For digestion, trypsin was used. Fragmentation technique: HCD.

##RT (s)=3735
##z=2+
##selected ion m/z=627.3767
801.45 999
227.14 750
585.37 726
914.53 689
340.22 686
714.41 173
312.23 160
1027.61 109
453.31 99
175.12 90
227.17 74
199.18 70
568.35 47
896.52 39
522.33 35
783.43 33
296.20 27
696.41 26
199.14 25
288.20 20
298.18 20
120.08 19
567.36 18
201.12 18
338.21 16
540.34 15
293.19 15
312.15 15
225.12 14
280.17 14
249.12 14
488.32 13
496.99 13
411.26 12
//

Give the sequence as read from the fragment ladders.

The neutral mass of the precursor (m/z 627.3767, 2+) is 1252.739 Da.

y ladder from the C-terminus, baseline water + proton = 19.018:
y1 175.12: +156.10 = R
y2 288.20: +113.08 = L/I
y4 488.32: +200.12 = possibly L/I + S, or T + V
y5 585.37: +97.05 = P
y6 714.41: +129.04 = E
y7 801.45: +87.04 = S
y8 914.53: +113.08 = L/I
y9 1027.61: +113.08 = L/I
Final y -> MH+: 226.14 = a stretch that the mass alone does not identify

b ladder, starting at 1.007 for a proton, read from the N-terminus:
b(n) 227.14: +226.13 = a stretch that the mass alone does not identify
b(n) 340.22: +113.08 = L/I
b(n) 453.31: +113.09 = L/I
b(n) 540.34: +87.03 = S

So far the sequence reads <gap 226.13>LLSEP<gap 200.12>LR, with masses in place of the unread parts. L = Leu or Ile.

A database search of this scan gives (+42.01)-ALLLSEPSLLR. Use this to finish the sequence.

226.13 Da is (+42.01)-AL, whose residues add up to 226.132.
200.12 Da is SL, whose residues add up to 200.116.
Total: 1252.739 Da calculated, 1252.739 Da from the precursor.

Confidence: high, 99%
Marked peaks:
- 175.12: y1
- 199.14: a2
- 201.12: int. LS
- 227.14: b2
- 280.17: int. PSL-H2O
- 288.20: y2
- 293.19: y5 2+
- 298.18: int. PSL
- 312.23: a3
- 340.22: b3
- 411.26: int. PSLL
- 453.31: b4
- 488.32: y4
- 522.33: b5-H2O
- 540.34: b5
- 567.36: y5-H2O
- 568.35: y5-NH3
- 585.37: y5
- 696.41: y6-H2O
- 714.41: y6
- 801.45: y7
- 896.52: y8-H2O
- 914.53: y8
- 1027.61: y9